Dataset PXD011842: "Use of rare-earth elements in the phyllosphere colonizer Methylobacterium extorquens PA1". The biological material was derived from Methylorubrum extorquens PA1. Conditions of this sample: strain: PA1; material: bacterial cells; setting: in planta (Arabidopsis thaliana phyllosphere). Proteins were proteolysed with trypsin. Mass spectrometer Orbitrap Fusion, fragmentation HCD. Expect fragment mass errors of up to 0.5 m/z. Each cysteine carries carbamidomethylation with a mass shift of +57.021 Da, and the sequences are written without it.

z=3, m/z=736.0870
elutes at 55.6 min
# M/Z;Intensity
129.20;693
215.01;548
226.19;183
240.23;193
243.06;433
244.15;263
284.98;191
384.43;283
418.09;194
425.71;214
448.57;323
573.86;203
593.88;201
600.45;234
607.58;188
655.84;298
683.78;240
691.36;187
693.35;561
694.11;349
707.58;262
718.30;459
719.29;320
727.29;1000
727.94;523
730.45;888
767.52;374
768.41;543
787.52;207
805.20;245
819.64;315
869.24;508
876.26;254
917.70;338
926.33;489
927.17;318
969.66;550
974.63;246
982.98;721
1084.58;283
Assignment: ELLNQELTKIEKPAGIANPK, probability 99%
Calculated monoisotopic mass: 2205.2369 Da | Precursor error: +1.0 ppm | Bonds covered: 9 of 19 | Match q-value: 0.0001 | Precursor neutral mass: 2205.239 Da
Fragment assignments: 129.20 [y1-H2O], 215.01 [a2], 226.19 [y2-H2O], 243.06 [b2], 384.43 [y8^2], 448.57 [y9^2], 683.78 [y13^2], 693.35 [y19^3], 727.29 [b6], 730.45 [p-H2O^3], 767.52 [y8], 805.20 [y15^2], 869.24 [y16^2], 926.33 [y17^2], 982.98 [y18^2]